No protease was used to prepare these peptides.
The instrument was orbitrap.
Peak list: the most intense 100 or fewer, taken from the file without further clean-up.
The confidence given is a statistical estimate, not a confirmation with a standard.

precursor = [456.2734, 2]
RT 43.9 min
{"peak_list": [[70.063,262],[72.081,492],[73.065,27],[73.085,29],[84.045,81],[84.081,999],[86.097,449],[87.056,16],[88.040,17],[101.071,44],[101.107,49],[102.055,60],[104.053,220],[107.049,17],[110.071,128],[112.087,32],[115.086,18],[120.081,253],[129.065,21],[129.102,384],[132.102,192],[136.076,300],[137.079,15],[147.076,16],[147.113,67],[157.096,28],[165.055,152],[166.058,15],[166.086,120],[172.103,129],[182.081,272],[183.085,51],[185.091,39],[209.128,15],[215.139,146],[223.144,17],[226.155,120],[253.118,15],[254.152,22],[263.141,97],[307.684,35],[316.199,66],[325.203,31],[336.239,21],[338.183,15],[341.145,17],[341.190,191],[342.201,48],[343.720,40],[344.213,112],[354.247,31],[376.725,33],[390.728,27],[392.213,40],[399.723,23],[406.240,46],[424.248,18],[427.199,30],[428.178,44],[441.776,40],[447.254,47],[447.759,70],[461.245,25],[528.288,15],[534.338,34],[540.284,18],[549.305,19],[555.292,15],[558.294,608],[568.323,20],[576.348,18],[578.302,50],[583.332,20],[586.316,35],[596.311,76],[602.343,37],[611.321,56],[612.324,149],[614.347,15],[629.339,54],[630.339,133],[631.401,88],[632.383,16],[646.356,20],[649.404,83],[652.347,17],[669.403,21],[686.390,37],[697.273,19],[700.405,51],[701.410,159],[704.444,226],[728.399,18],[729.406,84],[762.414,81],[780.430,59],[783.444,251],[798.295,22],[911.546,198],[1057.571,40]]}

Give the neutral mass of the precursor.
That works out to 910.532 Da: (m/z − 1.00728) × 2.

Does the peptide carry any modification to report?
No, none to report.

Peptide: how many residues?
Length: 8 residues.

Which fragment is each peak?
P immonium: 70.06
K-NH3 immonium: 84.08
L/I immonium: 86.10
a1: 101.11
M immonium: 104.05
y1: 132.10
b2-NH3: 209.13
b2: 226.16
y2: 263.14
b6-H2O++: 316.20
b6++: 325.20
b3-H2O: 336.24
b3: 354.25
b7++: 390.73
int. PPTM: 427.20
prec-NH3++: 447.76
y4: 461.25
y5-H2O: 540.28
y5: 558.29
b6-H2O: 631.40
b6-NH3: 632.38
b6: 649.40
int. PKPPTM: 652.35
y6: 686.39
b7: 780.43
y7: 783.44

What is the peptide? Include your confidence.
1) KPKPPTML | very strong

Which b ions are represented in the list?
b2, b3, b6 and b7.

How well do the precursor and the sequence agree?
Theory gives m/z 456.2728; the error is then +1.4 ppm.